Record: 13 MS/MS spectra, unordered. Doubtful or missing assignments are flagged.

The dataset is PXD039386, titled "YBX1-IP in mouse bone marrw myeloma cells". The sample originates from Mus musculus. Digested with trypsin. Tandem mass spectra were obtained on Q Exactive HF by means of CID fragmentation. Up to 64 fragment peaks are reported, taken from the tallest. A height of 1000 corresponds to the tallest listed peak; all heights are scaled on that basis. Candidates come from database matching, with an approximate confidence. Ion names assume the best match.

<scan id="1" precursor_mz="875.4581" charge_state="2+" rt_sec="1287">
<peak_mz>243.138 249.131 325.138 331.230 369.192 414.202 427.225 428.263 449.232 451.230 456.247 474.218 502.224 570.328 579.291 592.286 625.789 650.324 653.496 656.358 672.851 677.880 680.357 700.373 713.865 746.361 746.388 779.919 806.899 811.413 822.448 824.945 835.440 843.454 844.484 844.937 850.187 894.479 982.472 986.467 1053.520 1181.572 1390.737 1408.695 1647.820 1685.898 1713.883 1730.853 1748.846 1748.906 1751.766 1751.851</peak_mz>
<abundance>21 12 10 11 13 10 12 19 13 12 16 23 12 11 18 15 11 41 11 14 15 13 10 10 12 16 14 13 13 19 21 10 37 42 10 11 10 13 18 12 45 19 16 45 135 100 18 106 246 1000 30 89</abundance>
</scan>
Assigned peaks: 451.230 is y3+ +FER | 579.291 is y4+ +Q | 650.324 is y5+ +A | 835.440 is y6+ +K(cam) | 982.472 is y7+ +M(ox) | 1053.520 is y8+ +A | 1181.572 is y9+ +Q | 1408.695 is y11+ +NL | 243.138 is b2+ +LE | 456.247 is b4+ +VN | 680.357 is b6-NH3+ | 843.454 is precursor-CH4SO++
Hits:
1. LEVNLQAM(ox)K(cam)AQFER: tentative, 40%

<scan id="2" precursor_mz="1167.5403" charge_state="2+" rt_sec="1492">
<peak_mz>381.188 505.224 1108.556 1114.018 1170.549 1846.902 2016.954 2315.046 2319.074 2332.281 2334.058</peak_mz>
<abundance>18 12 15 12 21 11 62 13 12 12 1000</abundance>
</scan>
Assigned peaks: 505.224 is y4+ | 381.188 is b3+ +(cam)-VHS | 2334.058 is precursor+
Hits:
1. (cam)-VHSPSGALEEC(cam)YVTEIDQDK: speculative, 25%
2. VH(cam)SPSGALEEC(cam)YVTEIDQDK: speculative, 15%
Localization is not certain.

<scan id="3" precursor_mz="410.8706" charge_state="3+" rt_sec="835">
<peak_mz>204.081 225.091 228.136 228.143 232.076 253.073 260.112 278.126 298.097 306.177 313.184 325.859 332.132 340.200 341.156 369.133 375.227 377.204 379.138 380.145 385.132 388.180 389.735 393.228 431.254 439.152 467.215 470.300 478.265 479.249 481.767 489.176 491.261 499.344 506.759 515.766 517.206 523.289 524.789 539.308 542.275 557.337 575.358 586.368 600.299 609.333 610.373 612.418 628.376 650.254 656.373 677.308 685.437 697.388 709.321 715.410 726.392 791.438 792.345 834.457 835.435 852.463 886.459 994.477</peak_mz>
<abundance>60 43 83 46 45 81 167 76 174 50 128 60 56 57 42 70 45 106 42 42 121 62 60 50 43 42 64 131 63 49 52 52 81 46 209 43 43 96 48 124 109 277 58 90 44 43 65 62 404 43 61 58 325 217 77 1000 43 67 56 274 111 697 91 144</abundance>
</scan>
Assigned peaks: 470.300 is y4+ | 557.337 is y5+ +S | 628.376 is y6+ +A | 715.410 is y7+ +S | 852.463 is y8+ +H | 506.759 is y9++ +C(cam) | 542.275 is y10++ +A | 379.138 is b3+ +FAC(cam) | 340.200 is y3-NH3+ | 610.373 is y6-H2O+ | 306.177 is y6-NH3++ | 697.388 is y7-H2O+ | 834.457 is y8-H2O+ | 835.435 is y8-NH3+ | 994.477 is y9-H2O+ | 204.081 is internal AC(cam)-CO | 232.076 is internal AC(cam) | 298.097 is internal C(cam)H | 369.133 is internal AC(cam)H
Hits:
1. FAC(cam)HSASLT(-h2o)VR: fair, 75%
2. FAC(cam)HSAS(-h2o)LTVR: speculative, 10%
Localization is not certain.
Source protein: Non-POU domain-containing octamer-binding protein (Nono, Q99K48)

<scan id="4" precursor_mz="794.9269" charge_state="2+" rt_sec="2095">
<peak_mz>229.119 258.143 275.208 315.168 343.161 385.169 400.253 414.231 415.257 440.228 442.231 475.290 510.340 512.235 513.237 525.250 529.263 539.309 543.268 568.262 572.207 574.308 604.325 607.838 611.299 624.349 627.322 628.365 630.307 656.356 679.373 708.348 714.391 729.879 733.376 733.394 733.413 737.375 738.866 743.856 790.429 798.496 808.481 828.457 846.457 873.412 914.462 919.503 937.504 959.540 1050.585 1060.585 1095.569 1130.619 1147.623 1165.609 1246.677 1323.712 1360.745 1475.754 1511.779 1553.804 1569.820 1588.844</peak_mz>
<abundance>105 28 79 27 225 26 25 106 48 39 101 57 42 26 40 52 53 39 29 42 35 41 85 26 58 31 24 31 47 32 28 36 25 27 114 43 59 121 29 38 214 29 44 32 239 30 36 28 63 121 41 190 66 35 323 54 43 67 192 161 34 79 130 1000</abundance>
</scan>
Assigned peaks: 275.208 is y2+ +KK | 475.290 is y4+ +AE | 604.325 is y5+ +E | 733.376 is y6+ +E | 846.457 is y7+ +L | 959.540 is y8+ +L | 1060.585 is y9+ +T | 1147.623 is y10+ +S | 574.308 is y10++ | 1246.677 is y11+ +V | 1360.745 is y12+ +N | 1475.754 is y13+ +D | 229.119 is b2+ +LD | 343.161 is b3+ +N | 442.231 is b4+ +V | 529.263 is b5+ +S | 630.307 is b6+ +T | 828.457 is y7-H2O+ | 729.879 is y13-NH3++ | 512.235 is b5-NH3+ | 315.168 is a3+ | 1588.844 is precursor+ | 258.143 is internal EK | 415.257 is internal STLL
Hits:
1. LDNVSTLLEEAEKK: firm, 99%
Source protein: Myosin-10 (Myh10, Q61879)

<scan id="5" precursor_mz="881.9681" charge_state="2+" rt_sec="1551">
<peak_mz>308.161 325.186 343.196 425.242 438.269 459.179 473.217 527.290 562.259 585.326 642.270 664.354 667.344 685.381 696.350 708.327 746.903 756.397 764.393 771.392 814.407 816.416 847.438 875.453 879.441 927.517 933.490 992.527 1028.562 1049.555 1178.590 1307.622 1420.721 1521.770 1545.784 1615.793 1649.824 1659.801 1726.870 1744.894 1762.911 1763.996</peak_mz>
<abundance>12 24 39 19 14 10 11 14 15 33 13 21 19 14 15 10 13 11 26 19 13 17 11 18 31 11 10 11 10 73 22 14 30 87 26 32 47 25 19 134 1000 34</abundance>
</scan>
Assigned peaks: 527.290 is y5+ | 664.354 is y6+ +H | 879.441 is y8+ +NT | 992.527 is y9+ +I | 1049.555 is y10+ +G | 1178.590 is y11+ +E | 1307.622 is y12+ +E | 1420.721 is y13+ +I | 1521.770 is y14+ +T | 1649.824 is y15+ +Q | 343.196 is b3+ +IQT | 585.326 is b5+ +IE | 771.392 is b7+ +EG | 1545.784 is b14+ | 816.416 is y15-H2O++ | 325.186 is b3-H2O+ | 438.269 is b4-H2O+ | 696.350 is b6-H2O+ | 764.393 is b14-H2O++ | 1762.911 is precursor+
Hits:
1. IQTIEEGINTHTHAAK: firm, 99%
Source protein: Supervillin (Svil, Q8K4L3)

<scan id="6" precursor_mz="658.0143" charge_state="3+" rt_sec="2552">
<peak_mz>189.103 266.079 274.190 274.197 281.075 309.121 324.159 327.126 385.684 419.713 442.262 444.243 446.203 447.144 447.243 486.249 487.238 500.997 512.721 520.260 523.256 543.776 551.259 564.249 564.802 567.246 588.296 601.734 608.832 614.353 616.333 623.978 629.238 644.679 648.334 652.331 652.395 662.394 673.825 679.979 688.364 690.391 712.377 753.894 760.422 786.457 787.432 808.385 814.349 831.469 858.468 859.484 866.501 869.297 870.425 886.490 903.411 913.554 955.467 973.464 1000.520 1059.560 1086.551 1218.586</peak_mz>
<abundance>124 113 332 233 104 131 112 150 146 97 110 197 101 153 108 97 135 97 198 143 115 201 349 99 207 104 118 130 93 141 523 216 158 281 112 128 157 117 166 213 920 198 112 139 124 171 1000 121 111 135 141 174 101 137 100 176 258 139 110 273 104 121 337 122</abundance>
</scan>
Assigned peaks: 274.190 is y2+ +VR | 688.364 is y6+ | 787.432 is y7+ +V | 886.490 is y8+ +V | 327.126 is b3+ +(pyro)-ESQ | 973.464 is b8+ | 487.238 is b8++ | 1086.551 is b9+ +L | 543.776 is b9++ | 309.121 is b3-H2O+ | 955.467 is b8-H2O+ | 652.331 is precursor-NH3+++
Hits:
1. (pyro)-ESQFLKEELVVAVEDVR: speculative, 35%

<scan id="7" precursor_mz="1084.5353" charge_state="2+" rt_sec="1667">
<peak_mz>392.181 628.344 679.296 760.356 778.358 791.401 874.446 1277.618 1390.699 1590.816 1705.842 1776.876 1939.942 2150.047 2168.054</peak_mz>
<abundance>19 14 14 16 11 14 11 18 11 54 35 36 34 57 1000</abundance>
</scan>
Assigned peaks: 1590.816 is y13+ | 1705.842 is y14+ +D | 1939.942 is y16+ +FS | 679.296 is b6+ | 628.344 is y5-H2O+ | 2168.054 is precursor+
Hits:
1. LDFSDTMVQ(deam)QKLDDIKDR: tentative, 40%
2. LDFSDTMVQQ(deam)KLDDIKDR: speculative, 35%
3. LDFSDTVMQ(deam)QKLDDIKDR: speculative, 5%

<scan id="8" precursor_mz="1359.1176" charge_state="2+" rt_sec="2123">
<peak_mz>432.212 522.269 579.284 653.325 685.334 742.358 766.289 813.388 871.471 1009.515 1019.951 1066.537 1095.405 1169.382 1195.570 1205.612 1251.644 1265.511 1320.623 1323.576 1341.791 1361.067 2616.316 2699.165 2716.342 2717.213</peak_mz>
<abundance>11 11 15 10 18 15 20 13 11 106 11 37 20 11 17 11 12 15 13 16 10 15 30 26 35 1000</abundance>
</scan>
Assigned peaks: 522.269 is y4+ | 685.334 is y5+ +Y | 813.388 is y6+ +Q | 1009.515 is y8+ +PV | 1195.570 is y9+ +E(cam) | 766.289 is b6+ | 1095.405 is b9+ +EAE | 1265.511 is b11+ +GI | 2717.213 is precursor+
Hits:
1. SEQEEYEAEGIAWE(cam)PVQYFNNK: tentative, 40%

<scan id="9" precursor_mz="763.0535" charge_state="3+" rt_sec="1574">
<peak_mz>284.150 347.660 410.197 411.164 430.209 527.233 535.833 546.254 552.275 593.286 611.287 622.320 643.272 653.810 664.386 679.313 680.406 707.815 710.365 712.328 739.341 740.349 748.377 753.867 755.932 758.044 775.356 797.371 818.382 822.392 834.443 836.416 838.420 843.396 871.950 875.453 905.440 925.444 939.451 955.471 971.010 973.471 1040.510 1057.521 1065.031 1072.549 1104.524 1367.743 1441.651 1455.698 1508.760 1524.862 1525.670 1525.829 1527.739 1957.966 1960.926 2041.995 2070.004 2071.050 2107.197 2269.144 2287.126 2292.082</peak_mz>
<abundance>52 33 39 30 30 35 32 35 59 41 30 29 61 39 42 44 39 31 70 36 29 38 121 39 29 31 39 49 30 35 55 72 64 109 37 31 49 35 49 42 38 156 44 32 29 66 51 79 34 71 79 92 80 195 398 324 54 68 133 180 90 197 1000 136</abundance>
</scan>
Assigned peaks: 836.416 is y8+ | 973.471 is y9+ +H | 1072.549 is y10+ +V | 871.950 is y16++ | 1065.031 is y20++ | 710.365 is y20+++ | 739.341 is b7+ | 939.451 is b9+ +TV | 2070.004 is b19+ | 410.197 is y8-NH3++ | 955.471 is y9-H2O+ | 834.443 is y15-H2O++ | 2041.995 is a19+
Hits:
1. (cam)-TGISEGHTVYIVHDGFEGLAK: speculative, 25%
2. TGISEGH(cam)TVYIVHDGFEGLAK: speculative, 10%
Localization is not certain.

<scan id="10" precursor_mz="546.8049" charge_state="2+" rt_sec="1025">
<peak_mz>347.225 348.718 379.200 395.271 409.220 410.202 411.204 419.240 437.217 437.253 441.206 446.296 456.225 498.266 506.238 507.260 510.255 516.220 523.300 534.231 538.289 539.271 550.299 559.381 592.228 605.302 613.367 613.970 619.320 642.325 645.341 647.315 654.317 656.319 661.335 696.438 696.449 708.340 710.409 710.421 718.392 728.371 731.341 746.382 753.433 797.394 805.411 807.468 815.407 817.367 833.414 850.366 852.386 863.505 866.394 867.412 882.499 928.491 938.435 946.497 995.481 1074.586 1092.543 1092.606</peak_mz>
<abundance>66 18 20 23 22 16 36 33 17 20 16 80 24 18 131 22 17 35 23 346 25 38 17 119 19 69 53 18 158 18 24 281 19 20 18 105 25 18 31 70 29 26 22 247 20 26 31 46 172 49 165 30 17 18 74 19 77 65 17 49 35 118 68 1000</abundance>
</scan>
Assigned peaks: 347.225 is y3+ +SIK | 446.296 is y4+ +V | 559.381 is y5+ +L | 696.438 is y6+ +H | 882.499 is y8+ +GE | 534.231 is b5+ | 647.315 is b6+ +L | 746.382 is b7+ +V | 833.414 is b8+ +S | 946.497 is b9+ +I | 807.468 is y7-H2O+ | 516.220 is b5-H2O+ | 728.371 is b7-H2O+ | 815.407 is b8-H2O+ | 928.491 is b9-H2O+ | 506.238 is a5+ | 619.320 is a6+ | 718.392 is a7+ | 538.289 is precursor-NH3++ | 1092.606 is precursor+ | 437.217 is internal GEHL | 437.253 is internal HLVS
Hits:
1. E(-h2o)VGEHLVSIK: fair, 80%
2. EVGE(-h2o)HLVSIK: speculative, 5%
Localization is not certain.
Source protein: Filamin-B (Flnb, Q80X90)

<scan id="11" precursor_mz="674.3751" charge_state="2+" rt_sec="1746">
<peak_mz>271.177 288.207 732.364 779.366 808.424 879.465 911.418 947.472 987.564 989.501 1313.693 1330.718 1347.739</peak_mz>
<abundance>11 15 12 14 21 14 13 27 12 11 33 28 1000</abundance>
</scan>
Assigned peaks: 288.207 is y2+ +IR | 987.564 is y8+ | 732.364 is b5+ | 947.472 is b7+ +TN | 271.177 is y2-NH3+ | 1347.739 is precursor+
Hits:
1. (cam)-RFEELTNLIR: speculative, 30%

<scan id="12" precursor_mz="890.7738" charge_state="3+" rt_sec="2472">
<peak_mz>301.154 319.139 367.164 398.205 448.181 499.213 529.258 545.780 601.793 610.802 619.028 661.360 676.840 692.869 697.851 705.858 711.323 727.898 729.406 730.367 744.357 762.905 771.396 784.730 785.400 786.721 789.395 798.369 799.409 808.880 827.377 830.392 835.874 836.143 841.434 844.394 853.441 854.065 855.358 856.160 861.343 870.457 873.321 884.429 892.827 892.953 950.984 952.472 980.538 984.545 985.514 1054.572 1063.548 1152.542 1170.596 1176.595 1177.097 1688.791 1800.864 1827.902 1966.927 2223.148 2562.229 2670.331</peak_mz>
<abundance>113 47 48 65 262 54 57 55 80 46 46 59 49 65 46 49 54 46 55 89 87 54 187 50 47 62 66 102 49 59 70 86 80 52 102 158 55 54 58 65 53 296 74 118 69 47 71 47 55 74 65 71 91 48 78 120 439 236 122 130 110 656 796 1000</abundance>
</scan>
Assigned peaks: 301.154 is y3+ +N(-nh3)GK | 529.258 is y5+ +VE | 771.396 is y7+ +EL | 870.457 is y8+ +V | 1054.572 is y10+ +AI | 799.409 is y15++ | 1063.548 is y20++ | 2223.148 is y21+ +P | 1176.595 is y22++ +E | 784.730 is y22+++ | 319.139 is b3+ +NGF | 448.181 is b4+ +E | 601.793 is b11++ | 744.357 is b14++ +VGE | 808.880 is b15++ +E | 844.394 is b16++ +A | 1800.864 is b17+ +I | 853.441 is y8-NH3+ | 676.840 is y13-NH3++ | 798.369 is b8-H2O+ | 835.874 is b16-NH3++ | 1177.097 is b22-NH3++ | 2670.331 is precursor+
Hits:
1. NGFEPASLKEEVGEEAIVELVEN(-nh3)GK: fair, 70%

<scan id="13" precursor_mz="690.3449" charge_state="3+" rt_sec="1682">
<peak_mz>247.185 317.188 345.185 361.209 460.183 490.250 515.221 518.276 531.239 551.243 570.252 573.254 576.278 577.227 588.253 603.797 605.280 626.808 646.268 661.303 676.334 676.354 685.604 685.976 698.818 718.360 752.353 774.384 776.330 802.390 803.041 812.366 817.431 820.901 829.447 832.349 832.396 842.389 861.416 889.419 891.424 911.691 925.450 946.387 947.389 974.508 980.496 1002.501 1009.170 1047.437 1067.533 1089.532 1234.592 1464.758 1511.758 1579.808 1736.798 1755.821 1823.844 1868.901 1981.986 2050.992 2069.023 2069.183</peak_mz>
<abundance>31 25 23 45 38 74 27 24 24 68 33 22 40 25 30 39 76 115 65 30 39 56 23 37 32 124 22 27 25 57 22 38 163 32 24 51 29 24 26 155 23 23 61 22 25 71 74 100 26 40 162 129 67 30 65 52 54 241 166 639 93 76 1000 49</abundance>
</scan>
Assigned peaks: 361.209 is y3+ +DVK | 490.250 is y4+ +E | 605.280 is y5+ +D | 718.360 is y6+ +I | 817.431 is y7+ +V | 980.496 is y8+ +Y | 1067.533 is y9+ +S | 1511.758 is y12+ +H(cam)HI | 820.901 is y13++ +E | 1755.821 is y14+ +D | 1868.901 is y15+ +L | 1981.986 is y16+ +L | 752.353 is b6+ | 889.419 is b7+ +H | 1002.501 is b8+ +I | 1089.532 is b9+ +S | 626.808 is b10++ +Y | 676.334 is b11++ +V | 1464.758 is b12+ +I | 1823.844 is b15+ +DED | 588.253 is y5-NH3+ | 1234.592 is b10-H2O+ | 974.508 is a8+ | 2069.023 is precursor+
Hits:
1. SLLDEH(cam)HISYVIDEDVK: tentative, 55%
2. SLLDEHH(cam)ISYVIDEDVK: speculative, 10%
3. SLLDE(cam)HHISYVIDEDVK: speculative, 5%
Localization is not certain.